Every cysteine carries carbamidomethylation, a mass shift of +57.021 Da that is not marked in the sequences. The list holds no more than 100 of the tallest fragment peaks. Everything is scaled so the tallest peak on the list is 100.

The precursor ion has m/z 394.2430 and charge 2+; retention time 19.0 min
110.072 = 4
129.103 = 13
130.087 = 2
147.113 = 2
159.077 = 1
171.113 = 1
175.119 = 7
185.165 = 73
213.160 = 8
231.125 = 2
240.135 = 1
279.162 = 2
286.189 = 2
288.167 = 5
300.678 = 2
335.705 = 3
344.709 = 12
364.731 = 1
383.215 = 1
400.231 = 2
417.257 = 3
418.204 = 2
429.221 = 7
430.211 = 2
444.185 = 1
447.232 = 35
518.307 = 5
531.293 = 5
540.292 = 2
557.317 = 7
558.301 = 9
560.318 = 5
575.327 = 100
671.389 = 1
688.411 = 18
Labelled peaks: 147.113 y1 +K, 417.257 y3 +NR, 518.307 y4 +T, 575.327 y5 +G, 288.167 y5²⁺, 688.411 y6 +I, 344.709 y6²⁺, 213.160 b2 +VI, 129.103 y1-H2O, 130.087 y1-NH3, 286.189 y2-NH3, 400.231 y3-NH3, 557.317 y5-H2O, 558.301 y5-NH3, 279.162 y5-H2O²⁺, 671.389 y6-NH3, 335.705 y6-H2O²⁺, 185.165 a2, 159.077 internal GT, 171.113 internal IG, 429.221 internal GTNR
Proposed sequence: VIGTNRK 99%
Modified residues: none | Chemical formula: C33H62N12O10 | Calculated mass: 786.4712 Da | Error: +0.3 ppm | Intensity explained: 80% | Cleavages seen: 5 of 6 | Species: Homo sapiens | Precursor neutral mass: 786.471 Da | Residues the ladder does not order: N5-R6

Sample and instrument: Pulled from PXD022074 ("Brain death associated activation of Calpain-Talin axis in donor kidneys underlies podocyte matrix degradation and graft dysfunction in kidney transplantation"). The sample was sourced from Homo sapiens. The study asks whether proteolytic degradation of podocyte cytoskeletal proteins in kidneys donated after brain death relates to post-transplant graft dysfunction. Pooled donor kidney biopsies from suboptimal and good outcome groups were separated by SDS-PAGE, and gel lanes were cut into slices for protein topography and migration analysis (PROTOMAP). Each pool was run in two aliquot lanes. Recorded for this sample: run type: fraction series; material: kidney cortex biopsy, pooled; fraction: gel slice 11. Protein cleavage by trypsin. Instrument for these spectra: Q Exactive HF.